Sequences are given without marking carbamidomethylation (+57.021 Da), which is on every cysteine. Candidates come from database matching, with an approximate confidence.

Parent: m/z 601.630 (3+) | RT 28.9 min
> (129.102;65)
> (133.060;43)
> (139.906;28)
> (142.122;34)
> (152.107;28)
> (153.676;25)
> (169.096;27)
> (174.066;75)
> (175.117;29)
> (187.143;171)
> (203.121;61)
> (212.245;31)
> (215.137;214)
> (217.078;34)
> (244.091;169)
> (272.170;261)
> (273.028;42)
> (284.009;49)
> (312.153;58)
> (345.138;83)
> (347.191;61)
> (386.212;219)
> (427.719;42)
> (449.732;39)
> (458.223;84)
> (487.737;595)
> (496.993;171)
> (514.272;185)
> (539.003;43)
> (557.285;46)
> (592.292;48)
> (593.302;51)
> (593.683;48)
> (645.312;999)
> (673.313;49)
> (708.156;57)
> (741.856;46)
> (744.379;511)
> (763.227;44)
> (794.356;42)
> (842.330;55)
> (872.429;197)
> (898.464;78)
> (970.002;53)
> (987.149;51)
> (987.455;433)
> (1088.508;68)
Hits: {"[+42.0106]-SNTEKLTDQVMQNPR": "firm, 99%"}
Mods: acetylation on the N-terminus
Organism: Homo sapiens
Observed mass: 1801.868 Da
Annotated peaks: y5 = 645.31, y6 = 744.38, y8 = 987.46, y2 = 272.17, y3 = 386.21, int LT = 215.14, y7 = 872.43, y4 = 514.27, int LT-CO = 187.14, b2 = 244.09, int LTDQ = 458.22, b3 = 345.14, y9 = 1088.51, y10-H2O++ = 592.29, int TD = 217.08, y1 = 175.12

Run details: Sample origin: Homo sapiens. Acquired with HCD fragmentation.